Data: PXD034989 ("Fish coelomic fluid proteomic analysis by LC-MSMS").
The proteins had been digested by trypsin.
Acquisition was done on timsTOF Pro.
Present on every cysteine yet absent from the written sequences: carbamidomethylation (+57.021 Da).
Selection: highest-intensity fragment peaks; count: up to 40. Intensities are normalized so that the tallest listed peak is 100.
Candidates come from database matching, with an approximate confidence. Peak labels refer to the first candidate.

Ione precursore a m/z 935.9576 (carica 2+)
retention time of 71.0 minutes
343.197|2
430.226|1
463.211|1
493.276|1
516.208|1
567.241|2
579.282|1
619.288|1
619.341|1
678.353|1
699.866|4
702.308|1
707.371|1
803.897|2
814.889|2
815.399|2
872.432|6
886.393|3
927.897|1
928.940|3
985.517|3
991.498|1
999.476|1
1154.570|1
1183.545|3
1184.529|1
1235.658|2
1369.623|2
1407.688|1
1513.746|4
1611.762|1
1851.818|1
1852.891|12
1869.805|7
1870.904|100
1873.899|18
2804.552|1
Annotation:
m/z 579.282: y5
m/z 678.353: y6
m/z 699.866: y12^2
m/z 814.889: y14^2
m/z 872.432: y8
m/z 886.393: b7
m/z 985.517: y9
m/z 999.476: b8
m/z 1235.658: y11
m/z 1513.746: y13
m/z 1870.904: parent
Likeliest peptide: ELDDYHLLGHVDAAFR - probable, 90%
Modified residues: none
Formula: C84H123N23O26
Calculated mass: 1869.9010 Da
Mass error: -0.2 ppm
Bonds covered: 8 of 15
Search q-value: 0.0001
Neutral mass: 1869.901 Da
Residues whose order the peaks leave open: E1-L2, H6-L7, G9-H10, D12-R16